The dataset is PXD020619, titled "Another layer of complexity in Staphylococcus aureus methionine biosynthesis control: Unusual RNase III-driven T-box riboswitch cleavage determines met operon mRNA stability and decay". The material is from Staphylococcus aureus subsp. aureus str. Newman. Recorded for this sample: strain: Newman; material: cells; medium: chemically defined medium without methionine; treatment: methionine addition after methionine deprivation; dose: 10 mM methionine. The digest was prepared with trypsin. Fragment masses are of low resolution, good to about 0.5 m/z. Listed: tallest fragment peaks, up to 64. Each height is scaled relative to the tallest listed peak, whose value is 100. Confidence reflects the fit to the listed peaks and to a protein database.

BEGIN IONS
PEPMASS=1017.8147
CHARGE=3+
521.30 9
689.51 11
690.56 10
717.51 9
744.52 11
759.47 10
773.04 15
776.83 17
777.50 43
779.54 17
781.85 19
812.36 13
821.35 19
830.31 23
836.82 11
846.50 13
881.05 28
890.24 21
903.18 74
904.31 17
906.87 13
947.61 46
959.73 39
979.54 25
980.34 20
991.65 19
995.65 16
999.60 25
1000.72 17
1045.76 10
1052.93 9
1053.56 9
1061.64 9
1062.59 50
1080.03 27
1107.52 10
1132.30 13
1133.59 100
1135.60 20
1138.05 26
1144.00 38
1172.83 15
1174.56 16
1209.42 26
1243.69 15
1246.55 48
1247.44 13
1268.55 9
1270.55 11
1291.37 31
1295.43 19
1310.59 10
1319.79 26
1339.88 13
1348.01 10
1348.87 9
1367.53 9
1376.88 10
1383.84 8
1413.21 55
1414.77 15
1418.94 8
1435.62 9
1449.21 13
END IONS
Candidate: LIEDYMQDVK(+8)GDENFIADGLSFEQMK(+8)
P(correct): 0.99
Could also be: none
PTMs: a heavy SILAC label on K10 and a heavy SILAC label on K26 | Precursor error: -0.0 ppm | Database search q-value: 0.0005
Peak labels: y6 = 777.50, y8 +GL = 947.61, y9 +D = 1062.59, y10 +A = 1133.59, y11 +I = 1246.55, y19++ = 1080.03, y20++ +Q = 1144.00, y22++ +YM = 1291.37, y24++ +ED = 1413.21, b9 = 1107.52, b10 +K(+8) = 1243.69, b13++ +GDE = 773.04, b14++ +N = 830.31, b15++ +F = 903.18, b16++ +I = 959.73, b17++ +A = 995.65, b18++ +D = 1052.93, b20++ +GL = 1138.05, b23++ +SFE = 1319.79, b24++ +Q = 1383.84, b25++ +M = 1449.21, b21-H2O++ = 1172.83, y11 isotope = 1247.44